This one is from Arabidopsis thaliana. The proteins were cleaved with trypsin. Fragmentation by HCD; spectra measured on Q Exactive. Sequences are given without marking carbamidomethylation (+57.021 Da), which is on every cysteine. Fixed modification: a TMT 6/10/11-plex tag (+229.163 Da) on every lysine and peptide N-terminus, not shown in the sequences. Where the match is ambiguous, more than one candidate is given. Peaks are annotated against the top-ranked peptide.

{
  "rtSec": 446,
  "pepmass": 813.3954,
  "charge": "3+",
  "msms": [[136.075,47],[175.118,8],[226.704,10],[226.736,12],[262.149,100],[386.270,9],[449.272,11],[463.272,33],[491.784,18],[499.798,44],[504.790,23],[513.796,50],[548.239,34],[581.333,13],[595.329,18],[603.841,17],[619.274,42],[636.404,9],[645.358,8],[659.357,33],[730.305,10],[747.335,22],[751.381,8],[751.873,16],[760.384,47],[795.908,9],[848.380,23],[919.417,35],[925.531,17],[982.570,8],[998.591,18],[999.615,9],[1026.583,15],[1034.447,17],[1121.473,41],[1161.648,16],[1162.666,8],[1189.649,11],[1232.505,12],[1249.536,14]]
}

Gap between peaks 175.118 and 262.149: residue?
A difference of 87.031 is observed; it matches serine (S), residue mass 87.032.

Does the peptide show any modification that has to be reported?
No reportable modification.

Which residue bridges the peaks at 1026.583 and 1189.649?
Measured gap 163.066 versus residue mass 163.063: a match to tyrosine (Y).

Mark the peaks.
175.12 y1 +R; 262.15 y2 +S; 548.24 y6; 619.27 y7 +A; 747.34 y8 +Q; 848.38 y9 +T; 919.42 y10 +A; 1034.45 y11 +D; 1121.47 y12 +S; 1249.54 y13 +Q; 386.27 b1 +R; 925.53 b7; 463.27 b7++; 1026.58 b8 +T; 513.80 b8++; 1189.65 b9 +Y; 595.33 b9++; 659.36 b10++ +Q; 760.38 b12++ +SD; 795.91 b13++ +A; 730.31 y8-NH3; 1232.51 y13-NH3; 636.40 b4-NH3; 504.79 b8-H2O++; 751.38 b12-H2O++; 751.87 b12-NH3++; 998.59 a8; 1161.65 a9; 136.08 imm Y; 1162.67 a9 isotope

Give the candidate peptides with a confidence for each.
RPAVASNTYQSDATQAGGGDSR
Posterior probability: 99%

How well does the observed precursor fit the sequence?
Referenced to the computed m/z of 813.4001, the error is -5.8 ppm.

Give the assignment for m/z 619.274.
Ion y7 is the peak at m/z 619.274: the last 7 residues (AGGGDSR), charge 1+.

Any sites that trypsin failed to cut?
The peptide contains none.